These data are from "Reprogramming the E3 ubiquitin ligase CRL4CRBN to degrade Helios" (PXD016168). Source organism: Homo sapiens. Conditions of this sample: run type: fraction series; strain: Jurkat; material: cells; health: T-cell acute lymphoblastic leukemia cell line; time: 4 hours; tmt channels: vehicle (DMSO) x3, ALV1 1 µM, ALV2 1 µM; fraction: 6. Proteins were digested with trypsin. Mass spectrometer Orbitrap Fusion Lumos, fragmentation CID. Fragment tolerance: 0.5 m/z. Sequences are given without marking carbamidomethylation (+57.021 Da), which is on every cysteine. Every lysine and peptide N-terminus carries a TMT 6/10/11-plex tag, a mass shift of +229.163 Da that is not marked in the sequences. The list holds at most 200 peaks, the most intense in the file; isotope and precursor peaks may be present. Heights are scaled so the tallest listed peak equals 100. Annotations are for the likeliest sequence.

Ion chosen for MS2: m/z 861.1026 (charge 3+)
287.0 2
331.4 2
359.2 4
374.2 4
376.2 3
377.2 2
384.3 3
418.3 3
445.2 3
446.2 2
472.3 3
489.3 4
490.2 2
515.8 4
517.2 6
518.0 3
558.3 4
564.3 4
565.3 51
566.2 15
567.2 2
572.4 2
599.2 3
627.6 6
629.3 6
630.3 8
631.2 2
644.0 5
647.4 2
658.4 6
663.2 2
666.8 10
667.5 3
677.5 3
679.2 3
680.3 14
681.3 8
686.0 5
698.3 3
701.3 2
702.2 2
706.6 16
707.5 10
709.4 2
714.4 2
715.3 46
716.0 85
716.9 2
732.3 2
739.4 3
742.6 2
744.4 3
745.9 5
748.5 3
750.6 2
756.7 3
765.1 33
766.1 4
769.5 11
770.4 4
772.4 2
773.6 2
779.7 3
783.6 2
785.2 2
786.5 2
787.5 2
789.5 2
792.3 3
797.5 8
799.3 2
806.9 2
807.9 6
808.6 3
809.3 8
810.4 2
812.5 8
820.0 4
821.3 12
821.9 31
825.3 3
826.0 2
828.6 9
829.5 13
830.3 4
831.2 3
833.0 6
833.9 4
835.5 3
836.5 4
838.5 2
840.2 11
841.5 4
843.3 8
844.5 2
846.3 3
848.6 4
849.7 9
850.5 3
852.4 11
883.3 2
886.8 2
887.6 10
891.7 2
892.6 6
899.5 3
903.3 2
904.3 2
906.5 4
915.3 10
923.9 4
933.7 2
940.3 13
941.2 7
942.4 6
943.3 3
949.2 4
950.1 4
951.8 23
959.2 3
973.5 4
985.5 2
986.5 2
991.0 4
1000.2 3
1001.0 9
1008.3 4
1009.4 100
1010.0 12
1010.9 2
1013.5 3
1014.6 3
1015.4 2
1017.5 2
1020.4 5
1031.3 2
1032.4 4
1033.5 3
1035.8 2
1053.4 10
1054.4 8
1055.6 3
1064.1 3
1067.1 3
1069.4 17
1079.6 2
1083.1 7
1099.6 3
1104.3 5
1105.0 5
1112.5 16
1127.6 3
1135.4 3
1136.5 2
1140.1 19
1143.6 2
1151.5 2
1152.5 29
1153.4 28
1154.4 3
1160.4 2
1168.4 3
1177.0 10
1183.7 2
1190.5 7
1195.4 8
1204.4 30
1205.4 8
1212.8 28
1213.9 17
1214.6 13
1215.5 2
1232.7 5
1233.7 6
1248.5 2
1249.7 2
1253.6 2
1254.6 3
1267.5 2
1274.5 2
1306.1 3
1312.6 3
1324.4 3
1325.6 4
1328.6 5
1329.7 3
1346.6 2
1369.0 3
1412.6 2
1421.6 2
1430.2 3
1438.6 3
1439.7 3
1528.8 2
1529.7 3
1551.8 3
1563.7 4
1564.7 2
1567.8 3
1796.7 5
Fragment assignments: 565.3 y4, 680.3 y5, 809.3 y6, 940.3 y7, 1053.4 y8, 1152.5 y9, 1267.5 y10, 1438.6 y12, 849.7 y14++, 1112.5 y19++, 359.2 b1, 517.2 b3, 630.3 b4, 786.5 b5, 1143.6 b8, 715.3 b11++, 1528.8 b12, 765.1 b12++, 821.9 b13++, 951.8 b15++, 1009.4 b16++, 1140.1 b18++, 1204.4 b19++, 769.5 b5-NH3, 706.6 b11-H2O++, 1195.4 b19-H2O++ or b19-NH3++, 518.0 b3 iso1, 566.2 y4 iso1, 631.2 b4 iso1, 770.4 b5-NH3 iso1, 810.4 y6 iso1, 941.2 y7 iso1, 1054.4 y8 iso1, 1439.7 y12 iso1
What it could be:
  ESAIRPFINGDVIMEDFNER (0.99)
Modifications: only the fixed ones; Monoisotopic mass: 2580.2845 Da; Precursor error: +0.6 ppm; Intensity explained: 40%; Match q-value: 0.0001; Source protein: Nucleosome-remodeling factor subunit BPTF (BPTF, Q12830); Residues: 1585-1604; Stretches of unproven order: S2-A3, F7-I8, N9-G10, F17-N18